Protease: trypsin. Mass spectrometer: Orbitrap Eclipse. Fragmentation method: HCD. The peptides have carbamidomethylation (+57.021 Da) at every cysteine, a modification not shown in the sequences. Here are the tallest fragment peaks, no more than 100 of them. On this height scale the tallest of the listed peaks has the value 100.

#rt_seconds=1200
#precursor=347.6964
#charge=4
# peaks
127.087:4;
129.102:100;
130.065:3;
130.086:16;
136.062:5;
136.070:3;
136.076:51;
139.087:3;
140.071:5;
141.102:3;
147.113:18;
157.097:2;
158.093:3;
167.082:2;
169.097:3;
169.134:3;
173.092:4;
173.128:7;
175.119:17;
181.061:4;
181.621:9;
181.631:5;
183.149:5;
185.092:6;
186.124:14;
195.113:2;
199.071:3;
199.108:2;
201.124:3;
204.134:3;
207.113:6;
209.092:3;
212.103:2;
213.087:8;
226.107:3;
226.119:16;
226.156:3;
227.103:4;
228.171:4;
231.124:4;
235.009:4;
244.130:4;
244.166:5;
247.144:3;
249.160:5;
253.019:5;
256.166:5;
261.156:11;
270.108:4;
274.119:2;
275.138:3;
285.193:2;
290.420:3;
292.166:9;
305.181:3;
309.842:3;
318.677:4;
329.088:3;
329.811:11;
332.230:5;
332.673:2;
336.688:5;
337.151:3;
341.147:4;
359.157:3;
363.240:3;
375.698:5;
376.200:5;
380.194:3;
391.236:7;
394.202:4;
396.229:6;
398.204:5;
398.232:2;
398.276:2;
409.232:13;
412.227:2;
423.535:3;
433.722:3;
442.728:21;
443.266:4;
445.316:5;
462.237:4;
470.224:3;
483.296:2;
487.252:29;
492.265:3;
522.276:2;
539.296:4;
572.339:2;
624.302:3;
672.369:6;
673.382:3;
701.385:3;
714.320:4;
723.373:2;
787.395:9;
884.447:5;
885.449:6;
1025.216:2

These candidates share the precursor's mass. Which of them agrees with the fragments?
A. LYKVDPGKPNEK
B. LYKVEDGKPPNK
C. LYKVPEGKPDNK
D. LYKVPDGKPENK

The answer is D. Tally of matched b and y ions: 8 for A, 5 for B, 7 for C and 11 for D.

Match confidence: near certain, 99%
Identified fragments: 129.102 [y1-H2O]; 130.086 [y1-NH3]; 136.076 [imm Y]; 147.113 [y1]; 244.130 [y4 2+]; 249.160 [a2]; 261.156 [y2]; 270.108 [internal PDG]; 336.688 [y6 2+]; 341.147 [internal PEN]; 391.236 [internal YKV]; 394.202 [y7 2+]; 398.204 [internal PDGK]; 433.722 [y8-H2O 2+]; 442.728 [y8 2+]; 470.224 [y4-NH3]; 487.252 [y4]; 492.265 [y9 2+]; 624.302 [internal PDGKPE]; 672.369 [y6]; 787.395 [y7]; 884.447 [y8]; 885.449 [y8 iso1]